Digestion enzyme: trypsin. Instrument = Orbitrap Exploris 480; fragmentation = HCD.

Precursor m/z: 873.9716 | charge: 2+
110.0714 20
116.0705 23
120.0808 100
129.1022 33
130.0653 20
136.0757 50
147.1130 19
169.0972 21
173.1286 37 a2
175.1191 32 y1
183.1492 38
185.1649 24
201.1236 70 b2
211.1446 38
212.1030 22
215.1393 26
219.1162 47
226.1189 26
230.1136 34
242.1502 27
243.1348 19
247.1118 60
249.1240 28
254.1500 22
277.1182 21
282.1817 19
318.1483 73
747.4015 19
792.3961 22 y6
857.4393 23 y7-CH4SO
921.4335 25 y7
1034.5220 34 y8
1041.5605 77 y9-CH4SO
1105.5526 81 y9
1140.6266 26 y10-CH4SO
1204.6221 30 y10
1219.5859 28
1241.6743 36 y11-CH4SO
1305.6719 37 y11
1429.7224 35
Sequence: SLLQTVALEIDM(+15.99)IER
Estimated confidence: 99%
Mods: oxidation on M12
Calculated mass: 1745.9233 Da
Precursor mass error: +3.0 ppm
Explained intensity: 37%
Precursor neutral mass: 1745.929 Da